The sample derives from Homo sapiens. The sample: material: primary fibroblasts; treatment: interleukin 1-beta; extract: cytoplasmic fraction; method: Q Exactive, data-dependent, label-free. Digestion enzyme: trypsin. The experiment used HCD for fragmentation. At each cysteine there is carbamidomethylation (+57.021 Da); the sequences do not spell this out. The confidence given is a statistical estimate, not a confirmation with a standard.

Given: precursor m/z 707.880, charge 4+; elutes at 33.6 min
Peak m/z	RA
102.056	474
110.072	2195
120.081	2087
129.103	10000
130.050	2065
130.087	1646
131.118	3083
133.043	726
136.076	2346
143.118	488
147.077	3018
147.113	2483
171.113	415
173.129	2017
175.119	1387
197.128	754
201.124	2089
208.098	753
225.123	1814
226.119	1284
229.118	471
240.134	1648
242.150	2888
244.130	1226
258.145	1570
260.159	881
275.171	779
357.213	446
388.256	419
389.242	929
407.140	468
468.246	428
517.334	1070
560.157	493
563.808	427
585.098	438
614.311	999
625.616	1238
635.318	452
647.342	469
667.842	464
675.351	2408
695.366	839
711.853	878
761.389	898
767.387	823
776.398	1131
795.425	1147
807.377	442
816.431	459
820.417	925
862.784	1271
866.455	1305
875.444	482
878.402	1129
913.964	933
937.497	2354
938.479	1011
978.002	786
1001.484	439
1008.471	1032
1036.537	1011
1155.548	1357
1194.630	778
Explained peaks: 147.113 is y1; 389.242 is y3; 517.334 is y4; 795.425 is y6; 866.455 is y7; 937.497 is y8; 862.784 is y22+++; 647.342 is y22++++; 242.150 is b2; 129.103 is y1-H2O; 130.087 is y1-NH3; 258.145 is y2-H2O; 225.123 is b2-NH3; 468.246 is b4-NH3; 767.387 is b7-NH3; 357.213 is internal KDL; 102.056 is immonium E; 110.072 is immonium H; 136.076 is immonium Y
Ranking:
  LQKDLEGLSQRHEEKVAAYDKLEK as its M+1 isotope (confidence 0.90)
PTMs: none | Calculated mass: 2826.4876 Da | Intensity explained: 43% | Backbone bonds with an ion: 7 of 23 | Protein: Myosin-9 (MYH9, P35579)